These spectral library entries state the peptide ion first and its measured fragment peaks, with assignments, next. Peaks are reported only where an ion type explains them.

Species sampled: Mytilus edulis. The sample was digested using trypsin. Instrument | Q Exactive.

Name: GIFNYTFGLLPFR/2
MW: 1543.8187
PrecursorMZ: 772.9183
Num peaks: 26
120.081 100 imm(F)
136.076 52 imm(Y)
143.118 21 a_2+
171.113 7 b_2+
175.119 23 y_1+
183.149 5 int. LP-CO
199.180 6 int. LL-CO
211.144 4 int. LP
217.134 11 int. PF-CO
227.175 6 int. LL
234.123 5 int. FN-CO
245.129 12 int. PF
261.159 5 int. IF
262.118 24 int. FN
278.113 6 int. NY
318.181 4 b_3+
402.213 13 y_3-NH3+
419.240 38 y_3+
532.324 17 y_4+
645.406 5 y_5+
702.430 31 y_6+
849.498 42 y_7+
950.547 66 y_8+
1113.605 30 y_9+
1227.653 21 y_10+
1374.705 6 y_11+
P(correct): 0.99

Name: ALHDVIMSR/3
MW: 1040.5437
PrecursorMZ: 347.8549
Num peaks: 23
86.097 100 imm(L/I)
88.039 4 imm(D)
104.053 12 imm(M)
110.071 19 imm(H)
112.087 4 imm(R-NH3)
157.133 4 a_2+
158.092 8 y_1-NH3+
175.118 34 y_1+
245.123 10 y_2-NH3+
251.149 3 int. LH
253.092 22 int. HD
262.150 20 y_2+
304.178 2 b_3-H2O+
322.187 8 b_3+
352.160 4 int. HDV
366.176 5 int. LHD
375.182 6 y_3-H2O+
393.190 52 y_3+
437.212 34 b_4+
506.275 5 y_4+
508.284 7 a_5+
536.280 18 b_5+
720.375 3 y_6+
P(correct): 0.99